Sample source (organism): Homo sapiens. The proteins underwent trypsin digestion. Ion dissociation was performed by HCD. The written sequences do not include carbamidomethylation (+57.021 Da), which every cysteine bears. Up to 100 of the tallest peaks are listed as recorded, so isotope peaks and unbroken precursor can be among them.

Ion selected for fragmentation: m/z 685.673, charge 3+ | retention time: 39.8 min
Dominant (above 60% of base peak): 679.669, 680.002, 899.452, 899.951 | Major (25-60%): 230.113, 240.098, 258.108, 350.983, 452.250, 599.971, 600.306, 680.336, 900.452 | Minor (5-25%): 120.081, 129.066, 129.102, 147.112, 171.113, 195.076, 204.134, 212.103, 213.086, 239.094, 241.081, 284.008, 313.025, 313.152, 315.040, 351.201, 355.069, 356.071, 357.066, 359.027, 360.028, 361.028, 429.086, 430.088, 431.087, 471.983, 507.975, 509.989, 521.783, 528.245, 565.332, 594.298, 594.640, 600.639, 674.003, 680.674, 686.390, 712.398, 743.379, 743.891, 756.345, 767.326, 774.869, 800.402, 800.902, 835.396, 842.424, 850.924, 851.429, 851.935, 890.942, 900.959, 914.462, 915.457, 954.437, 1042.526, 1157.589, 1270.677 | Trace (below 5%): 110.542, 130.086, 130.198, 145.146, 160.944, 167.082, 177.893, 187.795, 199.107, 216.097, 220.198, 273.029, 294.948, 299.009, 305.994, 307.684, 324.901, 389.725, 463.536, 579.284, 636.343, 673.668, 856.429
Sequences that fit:
1) QEPTNSQIDKSDFITFGK (prob. 99%)
Modified residues: none
Formula: C90H139N23O32
Calculated mass: 2053.9956 Da
Matched intensity: 69%
Backbone bonds with an ion: 14 of 17
Observed mass: 2053.997 Da
Labelled peaks: 147.112 (y1), 204.134 (y2), 351.201 (y3), 452.250 (y4), 565.332 (y5), 712.398 (y6), 914.462 (y8), 521.783 (y9^2+), 1157.589 (y10), 1270.677 (y11), 743.379 (y13^2+), 800.402 (y14^2+), 850.924 (y15^2+), 899.452 (y16^2+), 599.971 (y16^3+), 258.108 (b2), 129.102 (y1-H2O), 130.086 (y1-NH3), 890.942 (y16-NH3^2+), 240.098 (b2-H2O), 241.081 (b2-NH3), 767.326 (b7-H2O), 230.113 (a2), 679.669 (parent-H2O^3+), 171.113 (int(PT-CO)), 199.107 (int(PT)), 216.097 (int(TN)), 313.152 (int(PTN)), 120.081 (immonium F), 600.306 (y16^3+ M+1), 600.639 (y16^3+ M+2), 680.002 (parent-H2O^3+ M+1), 680.336 (parent-H2O^3+ M+2), 680.674 (parent-H2O^3+ M+3), 800.902 (y14^2+ M+1), 851.429 (y15^2+ M+1), 851.935 (y15^2+ M+2), 899.951 (y16^2+ M+1), 900.452 (y16^2+ M+2), 900.959 (y16^2+ M+3)